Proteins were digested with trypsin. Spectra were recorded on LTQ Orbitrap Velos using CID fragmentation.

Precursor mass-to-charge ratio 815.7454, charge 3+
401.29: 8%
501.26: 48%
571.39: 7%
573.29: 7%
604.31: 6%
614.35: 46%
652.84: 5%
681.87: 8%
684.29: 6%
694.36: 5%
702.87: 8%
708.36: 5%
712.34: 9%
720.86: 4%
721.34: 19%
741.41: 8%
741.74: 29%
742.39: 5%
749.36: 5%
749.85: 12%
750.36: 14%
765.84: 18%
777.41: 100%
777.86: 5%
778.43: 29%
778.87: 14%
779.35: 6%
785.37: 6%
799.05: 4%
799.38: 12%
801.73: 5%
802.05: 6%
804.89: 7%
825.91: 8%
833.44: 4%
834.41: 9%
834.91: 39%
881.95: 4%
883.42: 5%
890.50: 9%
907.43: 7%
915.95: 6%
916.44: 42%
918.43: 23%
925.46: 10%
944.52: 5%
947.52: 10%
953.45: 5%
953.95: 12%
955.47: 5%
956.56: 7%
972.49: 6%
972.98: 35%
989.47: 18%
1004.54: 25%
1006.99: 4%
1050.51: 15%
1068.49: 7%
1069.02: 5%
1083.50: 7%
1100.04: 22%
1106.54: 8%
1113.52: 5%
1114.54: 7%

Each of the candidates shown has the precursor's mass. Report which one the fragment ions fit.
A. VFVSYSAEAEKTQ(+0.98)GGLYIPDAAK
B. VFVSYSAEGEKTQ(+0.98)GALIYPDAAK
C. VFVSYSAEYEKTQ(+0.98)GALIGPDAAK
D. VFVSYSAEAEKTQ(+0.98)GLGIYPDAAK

The answer is A, VFVSYSAEAEKTQ(+0.98)GGLYIPDAAK. Number of matched b and y ions: 20 for A, 12 for B, 9 for C and 17 for D.

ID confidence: 95%
Explained peaks: 501.26 [y5], 614.35 [y6], 777.41 [y7], 890.50 [y8], 947.52 [y9], 1004.54 [y10], 681.87 [y13 2+], 881.95 [y17 2+], 925.46 [y18 2+], 1006.99 [y19 2+], 1050.51 [y20 2+], 1100.04 [y21 2+], 883.42 [b8], 1083.50 [b10], 721.34 [b13 2+], 749.85 [b14 2+], 834.91 [b16 2+], 916.44 [b17 2+], 972.98 [b18 2+], 1114.54 [b21 2+], 712.34 [b13-H2O 2+], 825.91 [b16-H2O 2+], 907.43 [b17-H2O 2+], 750.36 [b14 2+ iso1]